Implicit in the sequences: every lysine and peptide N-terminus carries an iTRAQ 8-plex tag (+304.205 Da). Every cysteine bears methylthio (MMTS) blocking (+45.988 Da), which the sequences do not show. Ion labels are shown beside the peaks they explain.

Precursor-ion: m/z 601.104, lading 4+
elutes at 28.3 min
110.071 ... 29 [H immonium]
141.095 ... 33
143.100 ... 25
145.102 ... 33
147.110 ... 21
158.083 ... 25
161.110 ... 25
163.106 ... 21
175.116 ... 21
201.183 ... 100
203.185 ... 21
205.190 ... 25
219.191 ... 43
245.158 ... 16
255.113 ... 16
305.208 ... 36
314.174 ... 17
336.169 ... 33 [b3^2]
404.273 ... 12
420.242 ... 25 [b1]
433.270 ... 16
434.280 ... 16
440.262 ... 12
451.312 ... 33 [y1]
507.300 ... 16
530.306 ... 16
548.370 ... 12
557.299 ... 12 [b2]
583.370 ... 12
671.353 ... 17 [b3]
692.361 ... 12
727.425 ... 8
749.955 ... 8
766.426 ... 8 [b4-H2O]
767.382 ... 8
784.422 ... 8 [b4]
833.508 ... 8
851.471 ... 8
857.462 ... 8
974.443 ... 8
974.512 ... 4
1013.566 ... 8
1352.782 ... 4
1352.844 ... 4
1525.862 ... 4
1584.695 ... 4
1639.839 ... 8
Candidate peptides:
1) DHNIPQESPKPVK	strong
PTMs: only the fixed ones; Elemental formula: C86[13C]21H177N28[15N]3O30; Theoretical neutral mass: 2400.3893 Da; Intensity explained: 19%; Bonds covered: 5 of 12; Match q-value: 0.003; Measured neutral mass: 2400.387 Da

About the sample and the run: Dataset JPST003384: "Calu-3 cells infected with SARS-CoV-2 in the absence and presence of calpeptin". The sample comes from Homo sapiens. Sample details: strain: Calu-3; material: cells. The protease used was trypsin. Which instrument? TripleTOF 5600.